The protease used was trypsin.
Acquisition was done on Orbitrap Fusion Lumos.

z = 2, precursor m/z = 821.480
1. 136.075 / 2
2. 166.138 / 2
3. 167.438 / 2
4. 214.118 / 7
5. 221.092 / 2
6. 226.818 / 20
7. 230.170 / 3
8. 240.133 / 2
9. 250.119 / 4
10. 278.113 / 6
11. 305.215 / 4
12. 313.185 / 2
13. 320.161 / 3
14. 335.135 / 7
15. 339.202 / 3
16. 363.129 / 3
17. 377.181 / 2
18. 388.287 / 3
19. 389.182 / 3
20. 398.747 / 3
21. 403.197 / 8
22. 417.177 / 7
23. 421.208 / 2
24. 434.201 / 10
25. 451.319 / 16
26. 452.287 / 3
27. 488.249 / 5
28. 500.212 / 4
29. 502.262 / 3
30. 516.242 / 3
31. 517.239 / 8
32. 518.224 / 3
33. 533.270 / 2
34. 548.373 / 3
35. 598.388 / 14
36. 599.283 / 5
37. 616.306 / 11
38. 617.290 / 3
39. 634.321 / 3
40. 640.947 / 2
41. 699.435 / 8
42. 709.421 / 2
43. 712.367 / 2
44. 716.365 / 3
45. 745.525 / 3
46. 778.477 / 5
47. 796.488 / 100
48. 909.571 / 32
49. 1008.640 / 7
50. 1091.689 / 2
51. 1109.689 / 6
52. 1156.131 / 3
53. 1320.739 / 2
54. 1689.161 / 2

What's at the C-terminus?
Lysine [K].

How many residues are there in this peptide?
Residue count: 12.

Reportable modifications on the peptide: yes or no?
Yes. Modification entry: a TMTpro tag on K12.

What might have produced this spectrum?
VNYGVTVLPTFK(tmtpro) 0.99

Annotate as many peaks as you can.
| m/z | ion |
|---|---|
| 136.075 | immonium Y |
| 214.118 | b2 |
| 221.092 | int(YG) |
| 250.119 | int(NY-CO) |
| 278.113 | int(NY) |
| 305.215 | whole tag |
| 320.161 | int(YGV) |
| 335.135 | int(NYG) |
| 377.181 | b3 |
| 417.177 | b4-NH3 |
| 421.208 | int(YGVT) |
| 434.201 | b4 |
| 451.319 | y1 |
| 516.242 | b5-NH3 |
| 533.270 | b5 |
| 598.388 | y2 |
| 616.306 | b6-H2O |
| 617.290 | b6-NH3 |
| 634.321 | b6 |
| 699.435 | y3 |
| 716.365 | b7-NH3 |
| 778.477 | y4-H2O |
| 796.488 | y4 |
| 909.571 | y5 |
| 1008.640 | y6 |
| 1109.689 | y7 |

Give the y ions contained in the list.
y1, y2, y3, y4, y5, y6 and y7.

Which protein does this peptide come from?
Maltose/maltodextrin-binding periplasmic protein (malE, P0AEX9, Escherichia coli), residues 266 to 277.

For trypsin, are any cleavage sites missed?
Zero.

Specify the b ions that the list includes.
b2, b3, b4, b5 and b6.